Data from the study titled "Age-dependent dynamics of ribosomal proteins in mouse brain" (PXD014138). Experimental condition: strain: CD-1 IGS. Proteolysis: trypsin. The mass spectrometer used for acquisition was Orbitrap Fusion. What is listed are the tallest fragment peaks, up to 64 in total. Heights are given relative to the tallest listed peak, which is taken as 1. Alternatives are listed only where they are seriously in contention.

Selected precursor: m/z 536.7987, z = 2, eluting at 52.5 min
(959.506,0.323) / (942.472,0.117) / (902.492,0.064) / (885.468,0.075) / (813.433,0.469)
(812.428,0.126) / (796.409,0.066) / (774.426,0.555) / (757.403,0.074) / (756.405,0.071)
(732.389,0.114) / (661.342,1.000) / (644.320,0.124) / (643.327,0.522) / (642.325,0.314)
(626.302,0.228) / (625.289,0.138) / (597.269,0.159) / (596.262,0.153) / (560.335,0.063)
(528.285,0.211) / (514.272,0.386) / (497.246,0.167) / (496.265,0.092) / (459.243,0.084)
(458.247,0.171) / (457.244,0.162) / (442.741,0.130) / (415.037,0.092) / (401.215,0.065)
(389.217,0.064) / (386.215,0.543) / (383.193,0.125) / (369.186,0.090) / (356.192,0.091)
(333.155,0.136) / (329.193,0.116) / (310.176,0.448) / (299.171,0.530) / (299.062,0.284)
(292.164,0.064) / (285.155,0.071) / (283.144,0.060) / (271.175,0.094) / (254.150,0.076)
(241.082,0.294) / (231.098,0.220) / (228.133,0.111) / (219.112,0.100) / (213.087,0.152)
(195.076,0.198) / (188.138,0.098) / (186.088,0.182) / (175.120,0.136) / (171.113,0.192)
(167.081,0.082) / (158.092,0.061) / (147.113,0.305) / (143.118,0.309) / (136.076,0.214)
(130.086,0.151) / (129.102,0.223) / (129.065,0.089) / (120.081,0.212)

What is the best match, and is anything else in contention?
LGQLFQGPGR
ID confidence: confident, 99%

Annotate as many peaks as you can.
F immonium	120.081
a2	143.118
y1-NH3	158.092
b2	171.113
y1	175.120
internal GQ	186.088
a3	271.175
b3	299.171
y3	329.193
internal FQG	333.155
y4-NH3	369.186
y4	386.215
internal QLF	389.217
y5-NH3	497.246
y5	514.272
precursor-NH3++	528.285
y6-NH3	644.320
y6	661.342
y7-NH3	757.403
y7	774.426
y8	902.492
y9-NH3	942.472
y9	959.506

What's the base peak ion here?
m/z 661.342, ion y6, the last 6 residues (FQGPGR), charge 1+.